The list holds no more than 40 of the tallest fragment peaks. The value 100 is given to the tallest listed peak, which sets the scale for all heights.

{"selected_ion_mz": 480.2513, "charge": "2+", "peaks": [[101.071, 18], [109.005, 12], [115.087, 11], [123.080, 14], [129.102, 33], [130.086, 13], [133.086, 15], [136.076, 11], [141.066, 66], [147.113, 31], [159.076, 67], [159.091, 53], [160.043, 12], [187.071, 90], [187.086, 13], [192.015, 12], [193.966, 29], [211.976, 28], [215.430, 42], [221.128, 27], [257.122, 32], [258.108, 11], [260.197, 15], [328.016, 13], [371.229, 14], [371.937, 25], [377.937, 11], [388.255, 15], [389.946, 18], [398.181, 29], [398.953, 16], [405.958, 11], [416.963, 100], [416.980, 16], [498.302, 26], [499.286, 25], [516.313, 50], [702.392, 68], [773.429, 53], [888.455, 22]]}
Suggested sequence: ADAWQQLK (confident, 99%)
PTMs: none | Monoisotopic mass: 958.4872 Da | Error: +0.9 ppm | Backbone bonds with an ion: 7 of 7 | Protein: Probable small ribosomal subunit protein cS23 (slr0923, Q55385) | Position in protein: 49-56 | Residues the ladder does not order: none
What each peak is: b2 = 187.071; y5 = 702.392; a2 = 159.076; imm W = 159.091; y6 = 773.429; y4 = 516.313; y1-H2O = 129.102; int. QQ = 257.122; y1 = 147.113; y4-H2O = 498.302; y4-NH3 = 499.286; y7 = 888.455; imm Q = 101.071; y3 = 388.255; y2 = 260.197; y3-NH3 = 371.229; y1-NH3 = 130.086; b3 = 258.108

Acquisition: Organism: Synechocystis sp. PCC 6803. The study combined ribosome profiling and deep proteomics to identify nested genes in the cyanobacterium Synechocystis sp. PCC 6803. FLAG-tagged proteins, including nested-gene products and their host-gene products, with sfGFP-FLAG as control, were expressed from a rhamnose-inducible plasmid and subjected to anti-FLAG co-immunoprecipitation in triplicate. Conditions of this sample: strain: PCC 6803 wild type; material: cells; genotype: wild type carrying rhamnose-inducible FLAG-tagged protein plasmid; medium: CD medium, high-density cultivation; time: 24 h after rhamnose induction; extract: anti-FLAG co-immunoprecipitation eluate. Cleaved with trypsin. Mass spectrometer used: Q Exactive HF. Peaks come from MaxQuant's processed lists, in which most multiply charged fragments are given as 1+.